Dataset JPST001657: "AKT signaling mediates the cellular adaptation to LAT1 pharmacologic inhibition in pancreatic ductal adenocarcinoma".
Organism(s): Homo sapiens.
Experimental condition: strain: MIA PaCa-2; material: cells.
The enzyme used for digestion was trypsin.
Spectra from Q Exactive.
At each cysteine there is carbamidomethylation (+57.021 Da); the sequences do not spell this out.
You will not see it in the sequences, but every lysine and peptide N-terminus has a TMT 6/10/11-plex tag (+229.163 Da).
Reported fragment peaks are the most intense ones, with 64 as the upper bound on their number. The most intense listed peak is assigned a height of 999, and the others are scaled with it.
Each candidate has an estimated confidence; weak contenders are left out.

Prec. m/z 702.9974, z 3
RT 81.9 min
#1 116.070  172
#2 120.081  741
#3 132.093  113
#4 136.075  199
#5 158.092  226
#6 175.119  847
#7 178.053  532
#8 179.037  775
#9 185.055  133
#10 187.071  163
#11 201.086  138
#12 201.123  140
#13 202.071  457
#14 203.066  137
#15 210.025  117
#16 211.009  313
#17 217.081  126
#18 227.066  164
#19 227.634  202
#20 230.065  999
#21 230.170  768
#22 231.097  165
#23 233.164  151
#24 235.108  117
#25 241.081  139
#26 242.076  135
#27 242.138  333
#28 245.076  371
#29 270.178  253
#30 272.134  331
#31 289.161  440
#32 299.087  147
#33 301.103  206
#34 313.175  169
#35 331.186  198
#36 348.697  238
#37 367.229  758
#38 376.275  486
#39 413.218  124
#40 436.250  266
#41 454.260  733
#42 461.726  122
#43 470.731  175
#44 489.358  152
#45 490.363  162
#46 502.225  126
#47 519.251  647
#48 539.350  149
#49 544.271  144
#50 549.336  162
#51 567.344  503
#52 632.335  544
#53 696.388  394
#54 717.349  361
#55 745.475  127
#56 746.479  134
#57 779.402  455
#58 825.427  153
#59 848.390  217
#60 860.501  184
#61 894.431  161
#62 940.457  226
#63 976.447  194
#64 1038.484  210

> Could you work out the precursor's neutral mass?
Multiplying (m/z − 1.00728) by 3 gives a neutral mass of 2105.970 Da.

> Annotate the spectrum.
175.12 [y1 +R], 289.16 [y2 +N], 519.25 [y4 +TE], 632.34 [y5 +I], 779.40 [y6 +F], 894.43 [y7 +D], 1038.48 [y9 +GS], 367.23 [b1 +H], 454.26 [b2 +S], 227.63 [b2++], 567.34 [b3 +L], 696.39 [b4 +E], 348.70 [b4++], 825.43 [b5 +E], 413.22 [b5++], 940.46 [b6 +D], 470.73 [b6++], 158.09 [y1-NH3], 272.13 [y2-NH3], 502.23 [y4-NH3], 436.25 [b2-H2O], 549.34 [b3-H2O], 461.73 [b6-H2O++], 539.35 [a3], 185.06 [internal-SD-H2O], 187.07 [internal-EG], 201.12 [internal-SL], 203.07 [internal-SD], 217.08 [internal-ED-CO], 227.07 [internal-ED-H2O], 231.10 [internal-TE], 245.08 [internal-ED], 120.08 [imm(F)], 230.17 [tag ion]

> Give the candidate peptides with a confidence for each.
HSLEEDEGSDFITENR, 0.99

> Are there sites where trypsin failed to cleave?
Missed sites: 0.

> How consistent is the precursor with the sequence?
Referenced to the computed m/z of 702.9974, the error is 0.0 ppm.

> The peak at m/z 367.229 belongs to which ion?
m/z 367.229: b1, the first residue (H), charge 1+.

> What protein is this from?
Gamma-taxilin (TXLNG, Q9NUQ3), residues 78 to 93.